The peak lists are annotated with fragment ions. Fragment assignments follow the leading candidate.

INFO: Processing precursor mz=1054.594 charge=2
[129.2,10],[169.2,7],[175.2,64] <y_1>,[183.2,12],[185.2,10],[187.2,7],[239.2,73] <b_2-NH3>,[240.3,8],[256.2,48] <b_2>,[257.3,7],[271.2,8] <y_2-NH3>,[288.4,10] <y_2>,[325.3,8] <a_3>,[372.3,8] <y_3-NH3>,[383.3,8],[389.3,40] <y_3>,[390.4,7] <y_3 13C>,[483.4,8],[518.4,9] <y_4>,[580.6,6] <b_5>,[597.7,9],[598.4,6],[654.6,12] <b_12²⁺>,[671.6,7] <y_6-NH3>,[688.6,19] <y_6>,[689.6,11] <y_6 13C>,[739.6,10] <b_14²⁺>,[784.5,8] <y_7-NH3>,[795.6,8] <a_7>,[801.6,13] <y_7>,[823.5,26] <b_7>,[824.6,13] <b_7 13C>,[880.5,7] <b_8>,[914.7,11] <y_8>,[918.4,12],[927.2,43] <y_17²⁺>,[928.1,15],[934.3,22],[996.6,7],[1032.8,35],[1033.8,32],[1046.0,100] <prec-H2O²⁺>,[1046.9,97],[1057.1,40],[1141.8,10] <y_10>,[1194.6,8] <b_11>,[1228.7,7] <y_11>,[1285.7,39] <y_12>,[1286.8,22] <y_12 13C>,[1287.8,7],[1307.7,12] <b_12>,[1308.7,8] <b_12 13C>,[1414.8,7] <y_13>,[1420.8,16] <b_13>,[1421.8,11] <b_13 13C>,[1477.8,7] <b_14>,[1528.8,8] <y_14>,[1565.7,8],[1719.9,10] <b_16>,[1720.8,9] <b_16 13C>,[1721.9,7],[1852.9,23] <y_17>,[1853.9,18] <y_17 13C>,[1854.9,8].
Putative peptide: VRPLNNEGSLNLLGLETIR
Chance of being right: 0.99
Mods: none | Chemical formula: C91H158N28O29 | Calculated mass: 2107.1750 Da | Explained intensity: 67% | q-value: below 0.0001

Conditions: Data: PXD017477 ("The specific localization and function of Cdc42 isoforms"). Species of origin: Homo sapiens. Experimental condition: strain: HEK; material: cell lysate; extract: GFP-Trap immunoprecipitation, on-bead trypsin/LysC digest; time: 2 days after transfection. The proteins underwent trypsin digestion. Instrument: Orbitrap Fusion (fragmentation by HCD). Fragment tolerance: 0.5 m/z.